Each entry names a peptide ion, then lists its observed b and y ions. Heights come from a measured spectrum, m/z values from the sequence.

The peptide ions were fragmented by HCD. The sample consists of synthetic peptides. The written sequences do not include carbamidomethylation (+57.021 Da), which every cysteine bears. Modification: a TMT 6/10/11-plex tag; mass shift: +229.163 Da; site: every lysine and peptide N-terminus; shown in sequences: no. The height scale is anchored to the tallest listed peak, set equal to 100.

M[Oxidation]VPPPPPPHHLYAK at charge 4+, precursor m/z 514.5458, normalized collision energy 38
376.276	7	y1
377.206	23	b1
430.250	1	y9+++
430.763	8	y5++
447.313	9	y2
476.274	100	b2
499.293	16	y6++
547.819	10	y7++
573.327	2	b3
596.345	47	y8++
610.376	18	y3
644.872	27	y9++
693.398	12	y10++
723.460	13	y4
860.519	9	y5
997.578	2	y6
1094.631	4	y7
1191.684	2	y8

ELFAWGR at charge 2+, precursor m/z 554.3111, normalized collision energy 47
175.119	78	y1
232.140	21	y2
359.213	100	b1
418.220	15	y3
472.297	93	b2
489.257	15	y4
619.365	76	b3
636.325	11	y5
690.402	29	b4
749.409	17	y6

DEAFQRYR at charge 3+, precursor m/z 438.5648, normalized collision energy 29
175.119	53	y1
247.645	4	y3++
311.675	8	y4++
338.182	24	y2
345.197	47	b1
385.209	7	y5++
420.727	100	y6++
474.240	54	b2
485.249	58	y7++
488.756	23	b6++
494.283	1	y3
545.277	54	b3
570.288	10	b7++
692.345	11	b4
820.404	2	b5

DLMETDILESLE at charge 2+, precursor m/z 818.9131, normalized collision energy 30
148.060	14	y1
261.145	18	y2
348.177	10	y3
718.364	10	b4
934.439	90	b6
1047.523	100	b7
1048.505	24	y9
1160.607	26	b8
1289.650	24	b9
1376.682	12	b10

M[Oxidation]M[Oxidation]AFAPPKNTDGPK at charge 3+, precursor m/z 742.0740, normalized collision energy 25
376.276	4	y1
377.206	7	b1
473.328	5	y2
524.241	2	b2
530.350	100	y3
645.377	5	y4
657.893	3	y8++
682.877	7	b8++
706.419	57	y9++
739.899	5	b9++
746.425	3	y5
790.422	4	b10++
813.384	20	b5
815.472	10	y11++
847.936	98	b11++
850.990	7	y12++
860.468	6	y6
876.447	2	b12++
924.508	8	y13++
924.973	7	b13++
1314.778	2	y8
1411.831	2	y9

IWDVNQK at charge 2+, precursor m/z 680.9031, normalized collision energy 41
343.254	64	b1
376.276	65	y1
504.334	19	y2
529.334	13	b2
618.377	33	y3
644.361	100	b3
717.446	31	y4
743.429	13	b4
832.473	15	y5
857.472	12	b5
985.530	6	b6
1018.552	19	y6

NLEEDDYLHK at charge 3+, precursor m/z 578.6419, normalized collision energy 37
257.171	80	y2++
313.713	8	y3++
344.213	11	b1
376.276	77	y1
395.245	4	y4++
452.758	3	y5++
457.297	17	b2
513.335	89	y2
586.340	27	b3
626.419	14	y3
695.856	2	y9++
715.382	10	b4
789.482	4	y4
830.409	21	b5
945.436	100	b6
1108.500	27	b7
1221.584	10	b8

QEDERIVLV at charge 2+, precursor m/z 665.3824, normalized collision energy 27
231.170	7	y2
330.239	1	y3
358.229	6	b1
444.225	11	b5++
486.772	2	y8++
487.271	7	b2
500.767	6	b6++
550.301	21	b7++
599.424	7	y5
602.298	100	b3
606.843	39	b8++
728.466	88	y6
731.341	5	b4
843.493	4	y7
972.536	3	y8

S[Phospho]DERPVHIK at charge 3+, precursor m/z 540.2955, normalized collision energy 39
313.713	20	y3++
376.276	46	y1
397.169	5	b1
399.173	13	b4++
411.774	13	y5++
489.360	34	y2
489.824	15	y6++
512.195	18	b2
554.345	100	y7++
611.859	4	y8++
626.419	23	y3
725.487	5	y4
822.540	25	y5

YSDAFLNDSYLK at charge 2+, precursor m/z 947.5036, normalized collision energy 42
376.276	55	y1
393.234	32	b1
480.266	13	b2
489.360	25	y2
595.292	100	b3
652.423	10	y3
666.330	41	b4
739.455	22	y4
813.398	29	b5
854.482	5	y5
926.482	9	b6
968.525	5	y6
1040.525	4	b7
1081.609	3	y7
1155.552	13	b8
1228.677	2	y8
1242.584	4	b9
1299.715	2	y9

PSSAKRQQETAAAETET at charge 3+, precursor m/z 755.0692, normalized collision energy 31
120.066	15	y1
249.108	8	y2
350.156	6	y3
543.345	3	b6++
572.324	17	b4
607.375	3	b7++
735.925	10	b9++
786.449	7	b10++
821.967	22	b11++
857.486	37	b12++
893.005	36	b13++
957.526	100	b14++
1008.050	35	b15++
1072.571	17	b16++

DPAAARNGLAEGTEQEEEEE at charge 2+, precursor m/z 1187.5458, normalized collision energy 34
148.060	4	y1
277.103	2	y2
345.197	100	b1
442.250	2	b2
513.287	6	b3
583.828	2	b10++
584.324	6	b4
648.349	9	b11++
655.361	3	b5
676.860	2	b12++
727.383	2	b13++
791.905	13	b14++
811.462	2	b6
855.934	10	b15++
920.455	14	b16++
925.505	1	b7
984.977	13	b17++
1049.498	13	b18++
1095.611	2	b9
1114.019	8	b19++
1166.648	2	b10
1295.691	3	b11
1582.802	2	b14

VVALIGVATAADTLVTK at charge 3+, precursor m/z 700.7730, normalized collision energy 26
376.276	47	y1
477.323	100	y2
499.344	1	b3
576.392	88	y3
612.428	6	b4
688.403	4	y12++
689.476	24	y4
725.512	15	b5
744.945	2	y13++
782.534	18	b6
790.524	13	y5
881.602	19	b7
905.551	23	y6
952.639	16	b8
976.588	26	y7
1047.625	6	y8
1053.687	6	b9
1124.724	2	b10
1148.672	4	y9
1195.761	2	b11
1219.710	2	y10
1310.788	2	b12

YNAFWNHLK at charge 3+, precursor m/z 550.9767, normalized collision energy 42
313.713	17	y3++
370.734	2	y4++
376.276	100	y1
393.234	17	b1
489.360	89	y2
507.276	45	b2
578.314	79	b3
626.419	20	y3
725.382	68	b4
740.462	9	y4
911.461	14	b5
926.541	3	y5
1025.504	16	b6